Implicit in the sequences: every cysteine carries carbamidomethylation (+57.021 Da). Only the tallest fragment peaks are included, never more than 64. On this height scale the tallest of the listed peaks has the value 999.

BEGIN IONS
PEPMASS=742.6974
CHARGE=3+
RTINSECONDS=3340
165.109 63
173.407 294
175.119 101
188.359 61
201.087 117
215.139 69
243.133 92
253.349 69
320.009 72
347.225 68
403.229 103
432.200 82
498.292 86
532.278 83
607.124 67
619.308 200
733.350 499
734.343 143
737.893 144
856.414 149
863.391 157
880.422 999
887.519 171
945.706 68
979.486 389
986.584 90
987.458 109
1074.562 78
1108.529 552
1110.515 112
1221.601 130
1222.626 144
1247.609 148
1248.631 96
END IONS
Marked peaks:
880.422: y7
1108.529: y9
733.350: y6
979.486: y8
619.308: y5
863.391: y7-17
856.414: b9-18
1247.609: b12
1221.601: y10
201.087: b2
987.458: b10-18
403.229: y3
175.119: y1
243.133: internal IE
498.292: b5
532.278: y4
432.200: y7-17^2+
215.139: internal IE-28
ID: EALLATMGSMIEVFNSEVER (0.99)
Precursor mass error: -0.2 ppm; Cleavages seen: 11 of 19; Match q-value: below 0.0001; Observed mass: 2225.070 Da

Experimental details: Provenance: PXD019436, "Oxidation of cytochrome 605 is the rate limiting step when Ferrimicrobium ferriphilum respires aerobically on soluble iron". Sample source (organism): Ferrimicrobium acidiphilum DSM 19497. Experimental condition: strain: DSM 19497; material: cells. Cleavage enzyme: trypsin. Fragmentation was carried out by HCD, with Orbitrap Fusion as the instrument.